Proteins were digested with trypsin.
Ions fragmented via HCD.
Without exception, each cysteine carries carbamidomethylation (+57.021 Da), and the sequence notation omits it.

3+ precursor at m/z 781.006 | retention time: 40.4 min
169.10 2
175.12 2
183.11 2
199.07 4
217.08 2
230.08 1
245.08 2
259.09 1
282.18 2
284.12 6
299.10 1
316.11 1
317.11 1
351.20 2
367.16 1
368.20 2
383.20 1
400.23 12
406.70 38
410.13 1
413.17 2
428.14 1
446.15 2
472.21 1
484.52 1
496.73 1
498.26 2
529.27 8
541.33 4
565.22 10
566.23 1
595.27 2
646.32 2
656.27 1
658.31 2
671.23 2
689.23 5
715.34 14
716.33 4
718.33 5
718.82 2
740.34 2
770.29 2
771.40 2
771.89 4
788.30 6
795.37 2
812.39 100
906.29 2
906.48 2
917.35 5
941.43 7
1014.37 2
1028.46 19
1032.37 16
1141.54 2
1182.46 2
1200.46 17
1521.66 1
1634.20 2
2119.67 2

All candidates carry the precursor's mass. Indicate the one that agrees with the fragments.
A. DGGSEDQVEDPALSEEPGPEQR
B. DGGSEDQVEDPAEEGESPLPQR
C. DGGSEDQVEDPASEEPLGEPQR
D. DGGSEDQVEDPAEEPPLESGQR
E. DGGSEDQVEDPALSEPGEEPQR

E
The counts of b and y ions that match are 15 for A, 11 for B, 12 for C, 10 for D and 18 for E.

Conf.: 0.99
Peak annotations:
* 169.10 = int(PA)
* 175.12 = y1
* 199.07 = int(SE-H2O)
* 217.08 = int(SE)
* 230.08 = b3
* 245.08 = int(ED)
* 259.09 = int(EE)
* 282.18 = int(PAL)
* 284.12 = int(DPA)
* 299.10 = b4-H2O
* 316.11 = int(GEE)
* 317.11 = b4
* 383.20 = y3-NH3
* 400.23 = y3
* 406.70 = y7++
* 413.17 = int(EDPA)
* 428.14 = b5-H2O
* 446.15 = b5
* 472.21 = int(EDQV)
* 498.26 = int(PALSE)
* 529.27 = y4
* 646.32 = y12-H2O++
* 658.31 = y5
* 671.23 = b7-H2O
* 689.23 = b7
* 715.34 = y6
* 770.29 = b8-H2O
* 788.30 = b8
* 795.37 = y7-NH3
* 812.39 = y7
* 917.35 = b9
* 941.43 = y8
* 1014.37 = b10-H2O
* 1028.46 = y9
* 1032.37 = b10
* 1141.54 = y10
* 1182.46 = b12-H2O
* 1200.46 = b12